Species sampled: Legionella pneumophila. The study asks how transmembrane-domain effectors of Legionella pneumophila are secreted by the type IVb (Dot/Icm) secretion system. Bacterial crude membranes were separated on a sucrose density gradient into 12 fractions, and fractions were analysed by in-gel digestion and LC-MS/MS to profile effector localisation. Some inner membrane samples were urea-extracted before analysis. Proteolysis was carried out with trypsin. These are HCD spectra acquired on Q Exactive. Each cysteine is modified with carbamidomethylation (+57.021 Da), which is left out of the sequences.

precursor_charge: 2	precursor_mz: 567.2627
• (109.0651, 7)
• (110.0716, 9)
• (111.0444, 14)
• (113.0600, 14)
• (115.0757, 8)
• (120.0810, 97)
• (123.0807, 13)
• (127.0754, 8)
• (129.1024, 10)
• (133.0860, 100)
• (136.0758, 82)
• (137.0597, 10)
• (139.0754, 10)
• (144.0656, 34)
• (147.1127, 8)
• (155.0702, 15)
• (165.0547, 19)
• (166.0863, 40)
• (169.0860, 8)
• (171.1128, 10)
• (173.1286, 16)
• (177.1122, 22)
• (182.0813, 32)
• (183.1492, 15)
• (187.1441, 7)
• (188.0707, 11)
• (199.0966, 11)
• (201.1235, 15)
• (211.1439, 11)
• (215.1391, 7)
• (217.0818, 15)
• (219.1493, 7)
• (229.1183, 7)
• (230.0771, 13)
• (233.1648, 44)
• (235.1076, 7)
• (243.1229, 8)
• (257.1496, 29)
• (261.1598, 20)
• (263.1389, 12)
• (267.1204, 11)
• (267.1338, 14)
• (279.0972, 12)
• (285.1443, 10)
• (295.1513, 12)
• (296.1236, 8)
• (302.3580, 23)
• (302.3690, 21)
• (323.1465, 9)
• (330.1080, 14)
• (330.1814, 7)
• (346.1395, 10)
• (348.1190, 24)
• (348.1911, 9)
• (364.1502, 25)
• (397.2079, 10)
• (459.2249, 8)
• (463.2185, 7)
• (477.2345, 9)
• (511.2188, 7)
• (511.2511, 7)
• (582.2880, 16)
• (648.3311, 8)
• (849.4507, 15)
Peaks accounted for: 182.0813 (y1+ +Y); 296.1236 (y2+ +N); 261.1598 (b2+ +LF); 348.1911 (b3+ +S); 477.2345 (b4+ +E); 279.0972 (y2-NH3+); 330.1814 (b3-H2O+); 459.2249 (b4-H2O+); 233.1648 (a2+); 346.1395 (internal FSE-H2O); 364.1502 (internal FSE); 463.2185 (internal SEFV); 511.2188 (internal FSEF); 120.0810 (imm. F); 136.0758 (imm. Y)
Possible peptides:
#1 LFSEFVDNY [0.80]
#2 something unlisted [0.20]
Observed mass: 1132.511 Da